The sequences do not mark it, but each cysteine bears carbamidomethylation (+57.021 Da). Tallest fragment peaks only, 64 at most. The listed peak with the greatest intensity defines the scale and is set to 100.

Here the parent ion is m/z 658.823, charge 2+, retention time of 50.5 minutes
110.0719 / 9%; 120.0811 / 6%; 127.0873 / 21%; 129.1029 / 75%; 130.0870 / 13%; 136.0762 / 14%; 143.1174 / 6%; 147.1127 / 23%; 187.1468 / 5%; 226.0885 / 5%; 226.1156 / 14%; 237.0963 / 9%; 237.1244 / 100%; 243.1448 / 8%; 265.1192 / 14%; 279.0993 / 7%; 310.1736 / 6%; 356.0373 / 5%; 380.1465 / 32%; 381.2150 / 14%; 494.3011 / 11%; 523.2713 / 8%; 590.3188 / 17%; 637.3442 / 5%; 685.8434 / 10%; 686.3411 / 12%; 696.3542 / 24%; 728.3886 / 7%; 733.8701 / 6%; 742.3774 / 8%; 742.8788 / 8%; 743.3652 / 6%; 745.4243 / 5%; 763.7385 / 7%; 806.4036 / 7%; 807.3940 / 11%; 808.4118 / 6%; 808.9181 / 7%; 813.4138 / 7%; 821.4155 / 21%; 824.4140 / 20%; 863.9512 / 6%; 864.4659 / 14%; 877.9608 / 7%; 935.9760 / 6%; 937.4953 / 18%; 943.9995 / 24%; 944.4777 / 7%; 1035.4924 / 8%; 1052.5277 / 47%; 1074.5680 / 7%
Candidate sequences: {"TYDLQSDIAYK": "99%"}
Theoretical neutral mass: 1315.6296 Da
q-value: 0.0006
Protein match: Nebulin isoform X1 (NEB, A0ABM5F1Q5)
Measured neutral mass: 1315.631 Da
Order taken from the database: T1-Y2, S6-D7
Labelled peaks: [(129.1029, "y1-H2O"), (130.0870, "y1-NH3"), (136.0762, "immonium Y"), (147.1127, "y1"), (237.1244, "a2"), (265.1192, "b2"), (279.0993, "int(YD)"), (310.1736, "y2"), (380.1465, "b3"), (381.2150, "y3"), (494.3011, "y4"), (696.3542, "y6"), (806.4036, "y7-H2O"), (807.3940, "y7-NH3"), (824.4140, "y7"), (937.4953, "y8"), (1035.4924, "y9-NH3"), (1052.5277, "y9")]

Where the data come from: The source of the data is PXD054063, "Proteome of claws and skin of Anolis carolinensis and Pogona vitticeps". The study's record names Anolis carolinensis and Pogona vitticeps. The study tests whether genes linked to claws (hair keratin homologs and epidermal differentiation complex genes EDYM1 and EDCCs) are expressed as proteins in lizard claws. Claws or claw-bearing toes and skin of the green anole and bearded dragon were compared by shotgun proteomics. Experimental condition: material: back skin. For digestion, trypsin was used. Mass spectrometer Orbitrap Exploris 480, fragmentation HCD.